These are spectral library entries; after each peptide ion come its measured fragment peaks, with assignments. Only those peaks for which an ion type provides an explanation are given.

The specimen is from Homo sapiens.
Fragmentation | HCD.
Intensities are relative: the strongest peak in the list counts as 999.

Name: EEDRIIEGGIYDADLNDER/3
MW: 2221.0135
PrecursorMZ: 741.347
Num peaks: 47
102.056 45 a1
136.076 840 imm(Y)
159.077 51 internal EG-CO
175.119 183 y1
187.072 52 internal EG
228.135 35 internal LN
244.094 32 internal EGG
249.160 155 internal IY-CO
251.104 84 internal YD-CO
277.155 56 internal IY
279.098 224 internal YD
302.099 40 internal DAD
304.162 430 y2
350.135 42 internal YDA
419.189 75 y3
465.164 65 internal YDAD
500.241 50 b9++
516.206 38 y4-NH3
530.223 58 b4
533.232 268 y4
625.292 73 b5-H2O
643.306 68 b5
646.316 462 y5
728.396 46 a6
738.378 87 b6-H2O
744.318 33 y6-NH3
756.389 149 b6
761.343 527 y6
815.356 29 y7-NH3
832.380 644 y7
867.419 41 b7-H2O
885.434 177 b7
929.389 45 y8-H2O
942.452 74 b8
947.407 834 y8
971.481 78 a9
981.464 157 b9-H2O
999.475 999 b9
1084.565 406 a10
1092.465 46 y9-H2O
1093.452 43 y9-NH3
1094.554 105 b10-H2O
1110.471 587 y9
1112.565 545 b10
1275.624 34 b11
1390.651 29 b12
1391.647 33 b12 M+1
Estimated confidence: 0.99

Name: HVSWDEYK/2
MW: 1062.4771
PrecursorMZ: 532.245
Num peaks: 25
110.071 849 imm(H)
129.102 457 y1-H2O
130.086 226 y1-NH3
136.075 347 imm(Y)
147.112 368 y1
159.091 58 imm(W)
209.139 999 a2
237.134 746 b2
245.075 68 internal DE
274.118 90 internal SW
292.164 62 y2-H2O
310.175 499 y2
324.165 57 b3
389.146 106 internal SWD
421.207 162 y3-H2O
439.216 132 y3
518.185 109 internal SWDE
554.247 118 y4
625.270 208 b5
726.319 75 a6
736.302 65 b6-H2O
740.327 74 y5
754.311 314 b6
827.353 889 y6
926.422 409 y7
Estimated confidence: 0.99

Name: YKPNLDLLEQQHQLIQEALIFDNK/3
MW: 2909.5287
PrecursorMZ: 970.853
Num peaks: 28
101.072 48 imm(Q)
110.072 112 imm(H)
120.081 208 imm(F)
129.103 999 y1-H2O
130.087 27 y1-NH3
136.076 285 imm(Y)
147.113 92 y1
244.128 49 y2-NH3
261.156 224 y2
275.139 26 b2-NH3
292.166 126 b2
325.187 64 internal PNL
376.183 119 y3
440.214 121 internal PNLD
442.227 26 internal IQEA
523.251 249 y4
553.298 53 internal PNLDL
636.336 109 y5
749.414 48 y6
820.448 57 y7
949.486 51 y8
1060.525 25 y9-NH3
1077.552 68 y9
1090.578 49 y18++
1190.630 72 y10
1303.718 50 y11
1310.189 61 y22++
1431.774 44 y12
Estimated confidence: 0.99